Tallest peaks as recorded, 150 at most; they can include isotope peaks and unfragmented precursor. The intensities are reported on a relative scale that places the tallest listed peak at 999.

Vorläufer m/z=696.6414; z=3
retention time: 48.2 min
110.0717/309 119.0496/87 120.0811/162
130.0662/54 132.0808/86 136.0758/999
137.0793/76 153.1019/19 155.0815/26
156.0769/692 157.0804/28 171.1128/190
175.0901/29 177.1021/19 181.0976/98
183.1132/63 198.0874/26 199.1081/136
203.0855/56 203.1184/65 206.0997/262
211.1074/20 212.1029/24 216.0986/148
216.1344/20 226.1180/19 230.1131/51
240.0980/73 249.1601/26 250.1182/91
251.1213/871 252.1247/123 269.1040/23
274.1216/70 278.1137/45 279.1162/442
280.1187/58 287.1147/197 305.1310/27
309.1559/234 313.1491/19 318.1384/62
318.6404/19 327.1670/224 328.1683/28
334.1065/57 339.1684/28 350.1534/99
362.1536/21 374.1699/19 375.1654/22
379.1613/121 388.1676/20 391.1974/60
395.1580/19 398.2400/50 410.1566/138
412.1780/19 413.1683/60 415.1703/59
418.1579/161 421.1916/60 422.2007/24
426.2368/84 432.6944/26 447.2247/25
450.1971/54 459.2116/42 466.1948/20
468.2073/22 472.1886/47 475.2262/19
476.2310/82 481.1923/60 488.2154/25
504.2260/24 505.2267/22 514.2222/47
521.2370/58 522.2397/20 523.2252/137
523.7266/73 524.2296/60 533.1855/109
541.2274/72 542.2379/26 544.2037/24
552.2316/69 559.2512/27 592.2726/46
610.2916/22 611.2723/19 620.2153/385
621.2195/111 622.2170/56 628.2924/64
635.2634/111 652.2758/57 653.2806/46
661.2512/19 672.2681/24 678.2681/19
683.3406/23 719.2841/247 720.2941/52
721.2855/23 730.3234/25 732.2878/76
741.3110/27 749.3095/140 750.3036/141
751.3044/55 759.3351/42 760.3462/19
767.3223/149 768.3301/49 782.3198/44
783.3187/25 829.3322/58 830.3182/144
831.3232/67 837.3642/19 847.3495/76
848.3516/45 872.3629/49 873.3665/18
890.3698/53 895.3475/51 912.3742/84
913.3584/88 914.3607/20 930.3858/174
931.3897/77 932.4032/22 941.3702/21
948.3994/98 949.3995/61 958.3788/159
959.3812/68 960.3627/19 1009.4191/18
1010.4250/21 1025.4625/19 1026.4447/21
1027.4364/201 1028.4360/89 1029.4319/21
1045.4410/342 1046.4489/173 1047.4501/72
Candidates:
- MFMAATNYLPTQVSDMMH (prob. 0.99)
PTMs: none; Elemental formula: C90H138N22O27S4; Monoisotopic mass: 2086.8985 Da; Precursor mass error: +1.9 ppm; Backbone bonds with an ion: 15 of 17; Neutral mass: 2086.902 Da; Stretches of unproven order: M1-F2, T6-N7
Marked peaks:
156.08  y1+ +H
287.11  y2+ +M
418.16  y3+ +M
533.19  y4+ +D
620.22  y5+ +S
719.28  y6+ +V
847.35  y7+ +Q
948.40  y8+ +T
1045.44  y9+ +P
523.23  y9++
279.12  b2+ +MF
410.16  b3+ +M
481.19  b4+ +A
552.23  b5+ +A
767.32  b7+ +TN
930.39  b8+ +Y
829.33  y7-H2O+
830.32  y7-NH3+
415.17  y7-H2O++
1027.44  y9-H2O+
514.22  y9-H2O++
635.26  b6-H2O+
749.31  b7-H2O+
912.37  b8-H2O+
913.36  b8-NH3+
1025.46  b9-H2O+
1026.44  b9-NH3+
251.12  a2+
171.11  internal PT-CO
175.09  internal MA-CO
181.10  internal PT-H2O
198.09  internal TN-H2O
199.11  internal PT
203.09  internal MA
212.10  internal TQ-H2O
216.10  internal TN
230.11  internal TQ
250.12  internal NY-CO
274.12  internal MAA
278.11  internal NY
309.16  internal PTQ-H2O
327.17  internal PTQ
334.11  internal SDM
350.15  internal FMA
379.16  internal TNY
391.20  internal NYL
421.19  internal FMAA
426.24  internal PTQV
450.20  internal ATNY
628.29  internal PTQVSD
110.07  imm. H
120.08  imm. F
136.08  imm. Y
137.08  imm. Y iso1
157.08  y1+ iso1
252.12  a2+ iso1
280.12  b2+ iso1
328.17  internal PTQ iso1
523.73  y9++ iso1
524.23  y9++ iso2
621.22  y5+ iso1
622.22  y5+ iso2
720.29  y6+ iso1
768.33  b7+ iso1
831.32  y7-NH3+ iso1
848.35  y7+ iso1
914.36  b8-NH3+ iso1
931.39  b8+ iso1
949.40  y8+ iso1
1028.44  y9-H2O+ iso1
1029.43  y9-H2O+ iso2
1046.45  y9+ iso1
1047.45  y9+ iso2

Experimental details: Organism(s): Homo sapiens. The experiment used HCD for fragmentation.